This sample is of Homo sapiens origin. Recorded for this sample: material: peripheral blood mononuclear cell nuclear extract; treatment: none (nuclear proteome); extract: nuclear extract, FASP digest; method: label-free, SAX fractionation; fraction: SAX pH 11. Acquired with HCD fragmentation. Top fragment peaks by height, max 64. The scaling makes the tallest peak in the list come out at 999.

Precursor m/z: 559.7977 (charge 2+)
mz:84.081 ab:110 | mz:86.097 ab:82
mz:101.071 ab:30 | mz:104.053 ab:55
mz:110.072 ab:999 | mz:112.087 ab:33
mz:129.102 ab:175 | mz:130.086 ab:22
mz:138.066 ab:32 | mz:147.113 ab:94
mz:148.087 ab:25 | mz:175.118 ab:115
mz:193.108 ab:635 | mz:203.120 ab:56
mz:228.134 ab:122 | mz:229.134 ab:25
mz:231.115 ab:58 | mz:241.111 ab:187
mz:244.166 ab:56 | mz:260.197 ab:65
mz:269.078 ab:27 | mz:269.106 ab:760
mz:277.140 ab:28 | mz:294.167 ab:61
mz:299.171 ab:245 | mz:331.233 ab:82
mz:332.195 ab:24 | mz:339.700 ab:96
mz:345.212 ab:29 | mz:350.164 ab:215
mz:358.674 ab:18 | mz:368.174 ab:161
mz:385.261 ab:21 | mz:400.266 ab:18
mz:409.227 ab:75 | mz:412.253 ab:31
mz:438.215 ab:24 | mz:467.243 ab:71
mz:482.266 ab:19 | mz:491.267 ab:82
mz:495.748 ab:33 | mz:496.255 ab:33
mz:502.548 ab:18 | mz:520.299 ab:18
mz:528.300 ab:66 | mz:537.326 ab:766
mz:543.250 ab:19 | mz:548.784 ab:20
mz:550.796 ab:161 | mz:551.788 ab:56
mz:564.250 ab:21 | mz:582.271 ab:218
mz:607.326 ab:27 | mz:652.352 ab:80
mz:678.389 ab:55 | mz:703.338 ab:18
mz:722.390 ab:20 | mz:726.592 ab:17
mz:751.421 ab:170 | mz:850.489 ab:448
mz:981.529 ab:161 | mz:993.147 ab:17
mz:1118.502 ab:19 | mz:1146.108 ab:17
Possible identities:
- HMVVDHRPK, high, 99%
Elemental formula: C48H79N17O12S | Intensity explained: 70% | Bonds covered: 8 of 8 | Source protein: RNA-binding protein 27 (RBM27, Q9P2N5) | Neutral mass: 1117.581 Da
Matched peaks:
mz:84.081 ab:110 (Imm-K-NH3) | mz:86.097 ab:82 (unassigned)
mz:101.071 ab:30 (unassigned) | mz:104.053 ab:55 (Imm-M)
mz:110.072 ab:999 (Imm-H) | mz:112.087 ab:33 (Imm-R-NH3)
mz:129.102 ab:175 (y1-H2O) | mz:130.086 ab:22 (y1-NH3)
mz:138.066 ab:32 (unassigned) | mz:147.113 ab:94 (y1)
mz:148.087 ab:25 (unassigned) | mz:175.118 ab:115 (unassigned)
mz:193.108 ab:635 (unassigned) | mz:203.120 ab:56 (int(MV-CO))
mz:228.134 ab:122 (unassigned) | mz:229.134 ab:25 (unassigned)
mz:231.115 ab:58 (int(MV)) | mz:241.111 ab:187 (a2)
mz:244.166 ab:56 (y2) | mz:260.197 ab:65 (unassigned)
mz:269.078 ab:27 (unassigned) | mz:269.106 ab:760 (b2)
mz:277.140 ab:28 (unassigned) | mz:294.167 ab:61 (int(HR))
mz:299.171 ab:245 (unassigned) | mz:331.233 ab:82 (unassigned)
mz:332.195 ab:24 (unassigned) | mz:339.700 ab:96 (unassigned)
mz:345.212 ab:29 (unassigned) | mz:350.164 ab:215 (b3-H2O)
mz:358.674 ab:18 (unassigned) | mz:368.174 ab:161 (b3)
mz:385.261 ab:21 (unassigned) | mz:400.266 ab:18 (y3)
mz:409.227 ab:75 (unassigned) | mz:412.253 ab:31 (unassigned)
mz:438.215 ab:24 (b7²⁺) | mz:467.243 ab:71 (b4)
mz:482.266 ab:19 (y8-H2O²⁺) | mz:491.267 ab:82 (y8²⁺)
mz:495.748 ab:33 (unassigned) | mz:496.255 ab:33 (unassigned)
mz:502.548 ab:18 (unassigned) | mz:520.299 ab:18 (y4-NH3)
mz:528.300 ab:66 (unassigned) | mz:537.326 ab:766 (y4)
mz:543.250 ab:19 (unassigned) | mz:548.784 ab:20 (unassigned)
mz:550.796 ab:161 (precursor-H2O²⁺) | mz:551.788 ab:56 (unassigned)
mz:564.250 ab:21 (unassigned) | mz:582.271 ab:218 (b5)
mz:607.326 ab:27 (unassigned) | mz:652.352 ab:80 (y5)
mz:678.389 ab:55 (unassigned) | mz:703.338 ab:18 (unassigned)
mz:722.390 ab:20 (unassigned) | mz:726.592 ab:17 (unassigned)
mz:751.421 ab:170 (y6) | mz:850.489 ab:448 (y7)
mz:981.529 ab:161 (y8) | mz:993.147 ab:17 (unassigned)
mz:1118.502 ab:19 (unassigned) | mz:1146.108 ab:17 (unassigned)